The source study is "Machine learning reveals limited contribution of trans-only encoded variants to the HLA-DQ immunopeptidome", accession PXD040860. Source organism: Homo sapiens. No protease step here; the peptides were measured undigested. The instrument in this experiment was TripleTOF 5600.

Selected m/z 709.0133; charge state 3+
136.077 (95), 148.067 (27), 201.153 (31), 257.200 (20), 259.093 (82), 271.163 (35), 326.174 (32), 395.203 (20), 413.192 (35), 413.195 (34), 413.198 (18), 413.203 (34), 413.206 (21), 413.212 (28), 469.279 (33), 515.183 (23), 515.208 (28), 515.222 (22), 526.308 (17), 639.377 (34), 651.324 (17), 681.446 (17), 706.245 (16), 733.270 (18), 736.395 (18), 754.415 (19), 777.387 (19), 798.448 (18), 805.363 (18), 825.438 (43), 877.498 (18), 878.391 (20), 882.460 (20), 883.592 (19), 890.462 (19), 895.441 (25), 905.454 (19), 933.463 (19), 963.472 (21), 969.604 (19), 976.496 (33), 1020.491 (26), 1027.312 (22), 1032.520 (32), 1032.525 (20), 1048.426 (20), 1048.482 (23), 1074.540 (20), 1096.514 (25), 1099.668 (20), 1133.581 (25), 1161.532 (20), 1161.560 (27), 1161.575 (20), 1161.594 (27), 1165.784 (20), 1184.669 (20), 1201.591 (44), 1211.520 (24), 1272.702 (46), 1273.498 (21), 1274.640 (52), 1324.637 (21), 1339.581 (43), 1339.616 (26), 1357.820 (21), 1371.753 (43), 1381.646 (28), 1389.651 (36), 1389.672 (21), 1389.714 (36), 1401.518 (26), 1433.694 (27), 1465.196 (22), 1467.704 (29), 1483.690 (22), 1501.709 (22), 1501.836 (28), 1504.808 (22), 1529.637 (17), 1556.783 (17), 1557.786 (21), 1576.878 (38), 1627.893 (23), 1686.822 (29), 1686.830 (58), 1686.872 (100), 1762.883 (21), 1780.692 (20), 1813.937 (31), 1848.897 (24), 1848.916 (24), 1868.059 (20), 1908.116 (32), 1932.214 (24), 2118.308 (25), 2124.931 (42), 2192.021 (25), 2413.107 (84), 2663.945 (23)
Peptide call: SPIDILDQYARVGEEYQE (99%)
PTMs: none | Calculated mass: 2124.0011 Da | Precursor error: +8.0 ppm | Backbone bonds with an ion: 10 of 17 | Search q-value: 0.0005 | Precursor neutral mass: 2124.018 Da | Order not fixed by the main ion series: S1-D4, Y9-R11, G13-E14, Y16-Q17
Peak identities:
| m/z | ion |
|---|---|
| 136.08 | imm(Y) |
| 148.07 | y1 |
| 259.09 | y2-NH3 |
| 395.20 | b4-H2O |
| 413.20 | b4 |
| 526.31 | b5 |
| 639.38 | b6 |
| 736.40 | b7-H2O |
| 754.42 | b7 |
| 882.46 | b8 |
| 905.45 | y15-H2O^2+ |
| 1272.70 | b11 |
| 1371.75 | b12 |
| 1557.79 | b14 |
| 1686.83 | b15 |